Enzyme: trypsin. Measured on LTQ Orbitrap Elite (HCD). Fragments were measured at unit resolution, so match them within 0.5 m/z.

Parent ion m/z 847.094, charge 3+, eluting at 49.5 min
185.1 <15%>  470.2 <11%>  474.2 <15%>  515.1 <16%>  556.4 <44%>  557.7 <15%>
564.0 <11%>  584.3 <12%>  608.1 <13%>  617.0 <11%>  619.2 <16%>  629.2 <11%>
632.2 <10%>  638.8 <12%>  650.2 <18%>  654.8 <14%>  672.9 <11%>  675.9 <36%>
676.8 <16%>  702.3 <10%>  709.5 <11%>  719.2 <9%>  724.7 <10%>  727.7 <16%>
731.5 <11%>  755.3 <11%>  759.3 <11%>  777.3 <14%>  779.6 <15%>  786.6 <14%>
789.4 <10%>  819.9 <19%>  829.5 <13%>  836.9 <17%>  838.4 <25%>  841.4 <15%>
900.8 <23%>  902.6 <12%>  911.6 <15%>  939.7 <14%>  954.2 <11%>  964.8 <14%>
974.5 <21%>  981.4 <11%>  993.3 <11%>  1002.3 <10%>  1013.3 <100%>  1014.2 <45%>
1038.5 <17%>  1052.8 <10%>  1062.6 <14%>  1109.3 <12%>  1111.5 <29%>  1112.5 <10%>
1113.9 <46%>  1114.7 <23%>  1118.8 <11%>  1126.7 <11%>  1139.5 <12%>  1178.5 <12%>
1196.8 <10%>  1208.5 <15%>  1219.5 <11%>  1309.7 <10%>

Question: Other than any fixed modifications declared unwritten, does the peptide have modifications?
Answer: Yes, it has oxidation on M10.

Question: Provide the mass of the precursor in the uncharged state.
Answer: 2538.260 Da, the result of (m/z minus 1.00728) times 3.

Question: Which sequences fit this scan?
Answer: LAESNPQEVM[Oxidation]DLSAVAHLATLEGK, 0.99

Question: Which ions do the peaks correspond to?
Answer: b2+ = 185.1, b5+ = 515.1, y19+++ = 675.9, y7+ = 731.5, y15++ = 786.6, y17++ = 900.8, y18++ = 964.8, y19++ = 1013.3, y10+ = 1038.5, y21++ = 1113.9, y22++ or y12-H2O+ = 1178.5, y13+ = 1309.7

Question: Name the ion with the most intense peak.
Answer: Ion y19++ is the peak at m/z 1013.3: the last 19 residues (PQEVMDLSAVAHLATLEGK), charge 2+.